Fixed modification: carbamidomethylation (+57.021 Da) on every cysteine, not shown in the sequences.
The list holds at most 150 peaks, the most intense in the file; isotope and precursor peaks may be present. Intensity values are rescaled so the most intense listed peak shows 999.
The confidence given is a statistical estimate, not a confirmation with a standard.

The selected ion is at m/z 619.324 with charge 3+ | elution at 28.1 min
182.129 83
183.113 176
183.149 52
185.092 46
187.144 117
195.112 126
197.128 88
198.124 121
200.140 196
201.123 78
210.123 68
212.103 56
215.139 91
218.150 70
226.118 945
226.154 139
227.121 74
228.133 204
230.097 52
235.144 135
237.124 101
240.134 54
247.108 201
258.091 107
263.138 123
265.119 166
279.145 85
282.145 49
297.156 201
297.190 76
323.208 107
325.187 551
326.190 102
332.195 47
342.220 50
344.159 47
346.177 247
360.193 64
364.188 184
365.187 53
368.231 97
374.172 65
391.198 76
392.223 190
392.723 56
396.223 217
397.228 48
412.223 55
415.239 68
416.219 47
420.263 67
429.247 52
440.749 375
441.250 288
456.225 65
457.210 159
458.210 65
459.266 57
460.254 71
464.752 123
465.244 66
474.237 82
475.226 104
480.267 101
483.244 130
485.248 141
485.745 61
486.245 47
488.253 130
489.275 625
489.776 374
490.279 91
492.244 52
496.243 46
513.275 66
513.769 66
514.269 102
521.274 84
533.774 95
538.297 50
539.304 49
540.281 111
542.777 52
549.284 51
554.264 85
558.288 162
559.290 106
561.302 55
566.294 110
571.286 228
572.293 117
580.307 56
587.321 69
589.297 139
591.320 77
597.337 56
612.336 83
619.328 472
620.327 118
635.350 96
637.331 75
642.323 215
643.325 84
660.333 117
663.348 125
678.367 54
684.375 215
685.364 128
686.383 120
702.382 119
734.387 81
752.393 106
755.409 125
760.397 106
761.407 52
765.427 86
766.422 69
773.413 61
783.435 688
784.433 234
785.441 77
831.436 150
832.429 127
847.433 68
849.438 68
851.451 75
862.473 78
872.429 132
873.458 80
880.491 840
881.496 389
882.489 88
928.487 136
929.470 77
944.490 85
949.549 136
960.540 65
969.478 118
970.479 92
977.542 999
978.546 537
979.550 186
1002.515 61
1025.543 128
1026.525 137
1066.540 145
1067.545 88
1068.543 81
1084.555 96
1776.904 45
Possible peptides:
1. KRAAVGQESP(ox)GGLEAGNAK - 25%
Neutral mass: 1854.950 Da
Ion assignments:
195.112,y4++
200.140,y2-H2O
201.123,y2-NH3
218.150,y2
332.195,y3
412.223,b8-NH3++
460.254,y5
465.244,y10++
540.281,b11-H2O++
549.284,b11++
571.286,y6-H2O
572.293,y6-H2O 13C
589.297,y6
619.328,prec+++
684.375,y7-H2O
685.364,y7-NH3
702.382,y7
734.387,b15++
928.487,prec++
929.470,y10

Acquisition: The protease here was trypsin. The instrument in this experiment was Q Exactive; ions were fragmented by HCD.